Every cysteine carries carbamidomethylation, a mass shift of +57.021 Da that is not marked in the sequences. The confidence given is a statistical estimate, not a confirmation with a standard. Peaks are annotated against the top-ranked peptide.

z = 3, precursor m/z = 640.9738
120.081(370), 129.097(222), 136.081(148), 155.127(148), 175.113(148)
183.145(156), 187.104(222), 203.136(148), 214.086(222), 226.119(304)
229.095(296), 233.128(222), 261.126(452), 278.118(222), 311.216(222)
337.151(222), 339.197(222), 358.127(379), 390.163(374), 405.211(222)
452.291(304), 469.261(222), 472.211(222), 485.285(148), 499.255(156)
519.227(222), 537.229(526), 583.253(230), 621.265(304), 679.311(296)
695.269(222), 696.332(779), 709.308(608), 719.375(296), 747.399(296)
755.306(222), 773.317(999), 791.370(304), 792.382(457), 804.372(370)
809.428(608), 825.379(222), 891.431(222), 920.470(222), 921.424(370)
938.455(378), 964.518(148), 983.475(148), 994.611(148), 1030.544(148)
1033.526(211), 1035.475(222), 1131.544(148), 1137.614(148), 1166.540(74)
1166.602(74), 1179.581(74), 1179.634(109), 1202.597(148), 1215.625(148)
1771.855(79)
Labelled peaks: y(6)+ = 773.317, b(2)+ +NN = 229.095, b(5)+ +EPQ = 583.253, b(6)+ +L = 696.332, b(7)+ +L = 809.428, b(8)+ +E = 938.455, y(6)-H2O+ = 755.306, b(6)-NH3+ = 679.311, b(7)-NH3+ = 792.382, b(8)-NH3+ = 921.424, int. PQLL = 452.291, immonium F = 120.081
Best match: NNEPQLLEPIPYEFM[Oxidation]A
How sure: highly likely
Molecular formula: C87H129N19O28S
Explained intensity: 33%
Cleavages seen: 6 of 15
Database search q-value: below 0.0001
Residues the ladder does not order: E3-Q5, P9-I10, P11-A16

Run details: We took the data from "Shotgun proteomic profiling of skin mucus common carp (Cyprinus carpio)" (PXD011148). The sample is from Cyprinus carpio. Recorded for this sample: material: skin mucus; treatment: Ichthyophthirius multifiliis exposure by cohabitation; time: 9 days post-exposure; group: exposed 9 days. The peptides come from proteins digested with trypsin. These spectra were measured on TripleTOF 5600.